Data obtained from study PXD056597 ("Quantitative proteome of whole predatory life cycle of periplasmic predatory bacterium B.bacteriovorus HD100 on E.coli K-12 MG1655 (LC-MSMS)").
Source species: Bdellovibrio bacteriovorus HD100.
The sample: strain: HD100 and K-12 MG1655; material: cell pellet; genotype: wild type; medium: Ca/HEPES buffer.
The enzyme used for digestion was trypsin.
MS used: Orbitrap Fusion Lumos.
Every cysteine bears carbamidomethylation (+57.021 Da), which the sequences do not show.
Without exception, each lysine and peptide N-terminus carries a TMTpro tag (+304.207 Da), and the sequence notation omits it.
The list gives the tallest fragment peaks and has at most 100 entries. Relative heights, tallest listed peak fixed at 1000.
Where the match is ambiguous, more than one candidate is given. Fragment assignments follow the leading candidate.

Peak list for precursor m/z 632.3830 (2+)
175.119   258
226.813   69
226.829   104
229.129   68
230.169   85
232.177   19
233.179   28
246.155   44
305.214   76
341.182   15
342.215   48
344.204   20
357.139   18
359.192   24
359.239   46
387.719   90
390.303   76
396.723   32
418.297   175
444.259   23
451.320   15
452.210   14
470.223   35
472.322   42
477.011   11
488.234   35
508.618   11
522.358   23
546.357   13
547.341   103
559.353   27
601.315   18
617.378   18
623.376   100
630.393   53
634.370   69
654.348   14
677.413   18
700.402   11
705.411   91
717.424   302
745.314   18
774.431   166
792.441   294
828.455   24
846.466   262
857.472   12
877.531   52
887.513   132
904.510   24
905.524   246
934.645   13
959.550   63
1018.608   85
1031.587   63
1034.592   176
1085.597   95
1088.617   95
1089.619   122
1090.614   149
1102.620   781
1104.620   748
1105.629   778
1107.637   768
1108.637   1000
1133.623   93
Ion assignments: 175.12 = y1, 229.13 = y2-17, 246.16 = y2, 305.21 = intact tag, 342.22 = y3-17, 359.19 = int SASL, 359.24 = y3, 390.30 = a1, 418.30 = b1, 472.32 = y4, 547.34 = b2, 559.35 = y5, 623.38 = parent-18^2, 630.39 = y6, 634.37 = b3, 677.41 = a4, 700.40 = y7-17, 705.41 = b4, 717.42 = y7, 774.43 = b5-18, 792.44 = b5, 828.46 = y8-18, 846.47 = y8, 877.53 = a6, 887.51 = b6-18, 905.52 = b6, 1018.61 = b7
Proposed peptides:
1. IESASLIAR (99%)
Modified residues: only the fixed ones
Molecular formula: C49[13C]7H99N13[15N]2O17
Calculated monoisotopic mass: 1262.7519 Da
Explained intensity: 34%
Bond coverage: 8 of 8
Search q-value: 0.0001
From protein: Uncharacterized protein (Bd1797, Q6MM47)
Organism: Bdellovibrio bacteriovorus
Precursor neutral mass: 1262.751 Da
Residues the ladder does not order: none